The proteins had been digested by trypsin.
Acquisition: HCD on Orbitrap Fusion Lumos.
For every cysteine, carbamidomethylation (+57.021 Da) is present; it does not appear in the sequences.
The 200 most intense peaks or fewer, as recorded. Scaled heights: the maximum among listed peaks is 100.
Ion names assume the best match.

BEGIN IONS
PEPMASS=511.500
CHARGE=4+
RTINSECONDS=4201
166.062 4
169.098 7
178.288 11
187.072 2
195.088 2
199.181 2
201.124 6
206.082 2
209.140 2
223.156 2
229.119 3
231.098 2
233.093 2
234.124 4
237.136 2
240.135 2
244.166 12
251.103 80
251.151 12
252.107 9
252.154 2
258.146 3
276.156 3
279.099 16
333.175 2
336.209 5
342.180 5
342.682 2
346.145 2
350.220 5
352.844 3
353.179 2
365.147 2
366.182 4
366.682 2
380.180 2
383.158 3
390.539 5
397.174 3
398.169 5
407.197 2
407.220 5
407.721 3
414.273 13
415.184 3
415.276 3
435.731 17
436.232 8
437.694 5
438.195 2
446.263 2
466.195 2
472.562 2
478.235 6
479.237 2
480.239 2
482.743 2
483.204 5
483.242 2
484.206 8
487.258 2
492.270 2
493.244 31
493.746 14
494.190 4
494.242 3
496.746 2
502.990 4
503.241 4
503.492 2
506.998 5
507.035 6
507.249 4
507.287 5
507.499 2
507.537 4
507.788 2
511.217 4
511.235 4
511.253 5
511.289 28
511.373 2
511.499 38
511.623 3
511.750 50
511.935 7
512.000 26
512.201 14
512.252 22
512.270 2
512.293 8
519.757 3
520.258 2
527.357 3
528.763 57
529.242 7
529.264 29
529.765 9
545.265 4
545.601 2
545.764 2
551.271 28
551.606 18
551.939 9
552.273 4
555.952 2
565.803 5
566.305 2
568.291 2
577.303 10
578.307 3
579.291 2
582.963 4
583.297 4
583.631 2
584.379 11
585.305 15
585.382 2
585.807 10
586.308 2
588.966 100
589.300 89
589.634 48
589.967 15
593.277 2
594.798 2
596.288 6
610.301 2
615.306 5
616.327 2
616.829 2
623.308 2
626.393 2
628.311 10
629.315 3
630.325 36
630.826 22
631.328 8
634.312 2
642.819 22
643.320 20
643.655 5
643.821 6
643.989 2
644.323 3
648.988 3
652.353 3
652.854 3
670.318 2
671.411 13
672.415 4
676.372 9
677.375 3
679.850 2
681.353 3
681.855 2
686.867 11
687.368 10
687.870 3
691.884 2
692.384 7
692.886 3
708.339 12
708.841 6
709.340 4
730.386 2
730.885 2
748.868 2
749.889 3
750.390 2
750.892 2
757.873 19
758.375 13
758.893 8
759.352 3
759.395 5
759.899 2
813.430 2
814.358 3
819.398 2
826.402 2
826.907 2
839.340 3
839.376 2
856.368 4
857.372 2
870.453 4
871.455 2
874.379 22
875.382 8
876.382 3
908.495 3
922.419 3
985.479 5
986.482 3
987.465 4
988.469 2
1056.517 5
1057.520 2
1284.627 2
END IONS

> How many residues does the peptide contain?
Length: 18 residues.

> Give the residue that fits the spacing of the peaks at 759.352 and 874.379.
The interval measures 115.027 and matches aspartate (D), residue mass 115.027.

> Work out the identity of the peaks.
internal AD = 187.072 | internal GH = 195.088 | internal DL-CO = 201.124 | internal HV-CO = 209.140 | internal IH-CO = 223.156 | internal DL = 229.119 | internal HV = 237.136 | a(2) = 251.103 | internal IH = 251.151 | a(2) 13C = 252.107 | internal IH 13C = 252.154 | y(2)-H2O = 258.146 | y(2) = 276.156 | b(2) = 279.099 | internal VMD = 346.145 | internal IHV = 350.220 | y(10)+++ = 352.844 | y(10)+++ 13C = 353.179 | b(6)++ = 380.180 | y(11)+++ = 390.539 | y(3) = 407.197 | y(7)++ = 407.220 | y(7)++ 13C = 407.721 | internal DLAD = 415.184 | y(8)++ = 435.731 | y(8)++ 13C = 436.232 | b(7)++ = 437.694 | b(7)++ 13C = 438.195 | y(13)+++ = 472.562 | y(4) = 478.235 | y(4) 13C = 479.237 | y(17)++++ = 482.743 | internal HVMD = 483.204 | y(9)++ = 493.244 | y(9)++ 13C = 493.746 | prec-H2O++++ = 506.998 | prec-H2O++++ 13C = 507.249 | prec-H2O++++ 13C2 = 507.499 | prec++++ = 511.499 | prec++++ 13C = 511.750 | prec++++ 13C2 = 512.000 | prec++++ 13C3 = 512.252 | y(10)-H2O++ = 519.757 | y(10)-H2O++ 13C = 520.258 | y(10)++ = 528.763 | b(4) = 529.242 | y(10)++ 13C = 529.264 | y(10)++ 13C2 = 529.765 | y(15)+++ = 551.271 | y(15)+++ 13C = 551.606 | y(15)+++ 13C2 = 551.939 | y(15)+++ 13C3 = 552.273 | y(5) = 577.303 | y(5) 13C = 578.307 | y(11)++ = 585.305 | y(11)++ 13C = 585.807 | y(11)++ 13C2 = 586.308 | y(16)+++ = 588.966 | y(16)+++ 13C = 589.300 | y(16)+++ 13C2 = 589.634 | y(16)+++ 13C3 = 589.967 | b(5)-H2O = 610.301 | b(5) = 628.311 | b(5) 13C = 629.315 | y(12)++ = 642.819 | y(12)++ 13C = 643.320 | y(12)++ 13C2 = 643.821 | y(12)++ 13C3 = 644.323 | y(6) = 676.372 | y(6) 13C = 677.375 | y(13)++ = 708.339 | y(13)++ 13C = 708.841 | y(13)++ 13C2 = 709.340 | y(14)-H2O++ = 748.868 | y(14)++ = 757.873 | y(14)++ 13C = 758.375 | b(6) = 759.352 | y(7) = 813.430 | y(15)++ = 826.402 | y(15)++ 13C = 826.907 | b(7)-H2O = 856.368 | b(7)-H2O 13C = 857.372 | y(8) = 870.453 | y(8) 13C = 871.455 | b(7) = 874.379 | b(7) 13C = 875.382 | b(7) 13C2 = 876.382 | y(9) = 985.479 | y(9) 13C = 986.482 | b(8) = 987.465 | b(8) 13C = 988.469 | y(10) = 1056.517 | y(10) 13C = 1057.520 | y(12) = 1284.627

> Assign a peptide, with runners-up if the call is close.
DYIHVMDLADGHVVAMEK
Confidence in the match: secure, 99%